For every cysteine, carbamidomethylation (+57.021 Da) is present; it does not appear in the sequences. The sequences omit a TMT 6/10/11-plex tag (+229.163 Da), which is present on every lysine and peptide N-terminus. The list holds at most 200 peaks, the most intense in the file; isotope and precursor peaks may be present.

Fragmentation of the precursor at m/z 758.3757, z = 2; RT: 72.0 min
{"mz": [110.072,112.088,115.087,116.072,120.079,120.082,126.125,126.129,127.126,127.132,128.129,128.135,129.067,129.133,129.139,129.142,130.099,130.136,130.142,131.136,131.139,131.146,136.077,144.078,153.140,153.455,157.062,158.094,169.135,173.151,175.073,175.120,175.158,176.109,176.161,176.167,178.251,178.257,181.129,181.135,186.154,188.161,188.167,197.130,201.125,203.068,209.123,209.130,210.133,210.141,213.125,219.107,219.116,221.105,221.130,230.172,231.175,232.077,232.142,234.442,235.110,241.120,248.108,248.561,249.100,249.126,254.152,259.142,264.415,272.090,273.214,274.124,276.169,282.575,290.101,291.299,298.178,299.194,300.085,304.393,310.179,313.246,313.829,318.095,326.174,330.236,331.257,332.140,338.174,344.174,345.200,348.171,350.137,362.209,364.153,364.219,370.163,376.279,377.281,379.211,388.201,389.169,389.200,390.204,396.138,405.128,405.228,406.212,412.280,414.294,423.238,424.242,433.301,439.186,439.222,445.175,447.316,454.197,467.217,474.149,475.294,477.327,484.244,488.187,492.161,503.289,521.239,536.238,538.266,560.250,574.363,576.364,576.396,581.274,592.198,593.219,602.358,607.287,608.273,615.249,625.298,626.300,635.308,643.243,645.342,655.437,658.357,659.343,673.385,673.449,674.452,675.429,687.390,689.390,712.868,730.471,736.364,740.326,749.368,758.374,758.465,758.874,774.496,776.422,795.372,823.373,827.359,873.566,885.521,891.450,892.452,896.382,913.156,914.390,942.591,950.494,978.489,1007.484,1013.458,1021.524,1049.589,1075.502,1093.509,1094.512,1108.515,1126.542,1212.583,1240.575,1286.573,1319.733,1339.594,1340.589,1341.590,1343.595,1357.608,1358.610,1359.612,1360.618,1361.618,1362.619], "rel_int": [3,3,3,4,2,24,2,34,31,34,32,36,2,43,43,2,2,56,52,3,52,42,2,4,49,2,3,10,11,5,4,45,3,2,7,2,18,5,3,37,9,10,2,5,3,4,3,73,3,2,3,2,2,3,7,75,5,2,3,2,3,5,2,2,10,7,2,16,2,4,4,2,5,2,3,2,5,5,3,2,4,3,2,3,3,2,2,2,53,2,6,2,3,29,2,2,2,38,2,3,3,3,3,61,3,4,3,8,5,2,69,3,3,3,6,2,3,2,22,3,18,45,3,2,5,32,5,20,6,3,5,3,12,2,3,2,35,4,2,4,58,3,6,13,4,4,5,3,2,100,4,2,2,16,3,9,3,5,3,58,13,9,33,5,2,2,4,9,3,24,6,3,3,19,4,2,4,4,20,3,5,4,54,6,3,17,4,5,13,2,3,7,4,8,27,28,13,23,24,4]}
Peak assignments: y_1 (175.12) | y_2 (276.17) | y_3 (423.24) | y_4 (538.27) | y_5 (625.30) | y_6 (740.33) | y_7 (827.36) | y_8 (914.39) | y_9 (1013.46) | y_10 (1126.54) | b_1 (390.20) | b_2 (503.29) | b_3 (602.36) | b_4 (689.39) | b_5 (776.42) | b_6 (891.45) | b_7 (978.49) | b_8 (1093.51) | b_9 (1240.58) | y_1-NH3 (158.09) | y_2-NH3 (259.14) | y_3-H2O (405.23) | y_3-NH3 (406.21) | y_4-NH3 (521.24) | y_5-H2O (607.29) | y_5-NH3 (608.27) | y_8-H2O (896.38) | b_8-H2O (1075.50) | a_1 (362.21) | a_2 (475.29) | a_3 (574.36) | a_7 (950.49) | a_9 (1212.58) | precursor-H2O 2+ (749.37) | precursor 2+ (758.37) | internal SSD-H2O (272.09) | internal SSD (290.10) | internal DSD-H2O (300.09) | internal DSD (318.10) | internal SDF (350.14) | internal DFT (364.15) | internal VSSD (389.17) | internal SDSD (405.13) | imm. R-NH3 (112.09) | imm. F (120.08) | whole tag (230.17) | reporter ion (126.13) | reporter ion (126.13) | reporter ion (127.13) | reporter ion (127.13) | reporter ion (128.13) | reporter ion (128.14) | reporter ion (129.13) | reporter ion (129.14) | reporter ion (129.14) | reporter ion (130.14) | reporter ion (130.14) | reporter ion (131.14) | reporter ion (131.14) | reporter ion (131.15) | whole tag isotope (231.18) | y_3 isotope (424.24) | y_5 isotope (626.30) | precursor 2+ isotope (758.87) | b_6 isotope (892.45) | b_8 isotope (1094.51)
Sequence: CIVSSDSDFTR
Chance of being right: 99%
Alternatives: -
Calculated monoisotopic mass: 1514.7238 Da
Precursor mass error: +8.6 ppm
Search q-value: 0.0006
Source protein: HTH OST-type domain-containing protein (Dhaf_2652, B8FW66)
Organism: Desulfitobacterium hafniense

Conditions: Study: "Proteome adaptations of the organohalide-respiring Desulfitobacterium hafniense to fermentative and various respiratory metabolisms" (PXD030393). Species sampled: Desulfitobacterium hafniense DCB-2. Sample details: strain: DCB-2; material: cells; extract: OFF-Gel peptide fraction; fraction: 01. Peptides were generated by digestion with trypsin. Data were collected with HCD fragmentation on Orbitrap Fusion Lumos.